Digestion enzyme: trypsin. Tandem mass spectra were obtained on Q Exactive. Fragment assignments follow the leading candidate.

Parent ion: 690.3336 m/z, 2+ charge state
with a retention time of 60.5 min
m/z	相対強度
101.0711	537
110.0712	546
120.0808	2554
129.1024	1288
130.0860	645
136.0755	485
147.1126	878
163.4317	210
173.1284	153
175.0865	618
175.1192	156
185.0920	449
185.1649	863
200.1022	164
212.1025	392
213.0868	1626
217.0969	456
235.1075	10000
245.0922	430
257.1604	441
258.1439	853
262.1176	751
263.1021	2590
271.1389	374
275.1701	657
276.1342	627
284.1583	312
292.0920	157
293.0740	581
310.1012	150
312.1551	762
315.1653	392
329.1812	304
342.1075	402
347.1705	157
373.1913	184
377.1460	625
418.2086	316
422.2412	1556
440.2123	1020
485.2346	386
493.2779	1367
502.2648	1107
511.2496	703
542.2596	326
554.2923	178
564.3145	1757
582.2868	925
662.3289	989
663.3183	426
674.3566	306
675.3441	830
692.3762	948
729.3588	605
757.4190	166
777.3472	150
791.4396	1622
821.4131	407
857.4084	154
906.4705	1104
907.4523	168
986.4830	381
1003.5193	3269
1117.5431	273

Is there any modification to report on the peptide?
None.

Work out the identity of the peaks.
y1+ +K: 147.1126
y2+ +Q: 275.1701
y3+ +F: 422.2412
y4+ +A: 493.2779
y5+ +A: 564.3145
y6+ +Q: 692.3762
y7+ +V: 791.4396
y8+ +D: 906.4705
y9+ +P: 1003.5193
y9++: 502.2648
b2+ +DF: 263.1021
b3+ +N: 377.1460
y1-H2O+: 129.1024
y1-NH3+: 130.0860
y2-H2O+: 257.1604
y2-NH3+: 258.1439
y6-NH3+: 675.3441
y9-NH3+: 986.4830
b2-H2O+: 245.0922
a2+: 235.1075
internal PD-CO: 185.0920
internal QA: 200.1022
internal NP: 212.1025
internal PD: 213.0868
internal FN: 262.1176
internal QAA: 271.1389
internal FQ: 276.1342
internal PDV: 312.1551
internal AFQ: 347.1705
internal QAAF: 418.2086
internal PDVQ: 440.2123
internal PDVQA: 511.2496
internal PDVQAA: 582.2868
Imm-Q: 101.0711
Imm-F: 120.0808

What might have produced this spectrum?
DFNPDVQAAFQK [99%]

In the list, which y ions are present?
y1, y2, y3, y4, y5, y6, y7, y8 and y9.

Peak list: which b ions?
b2 and b3.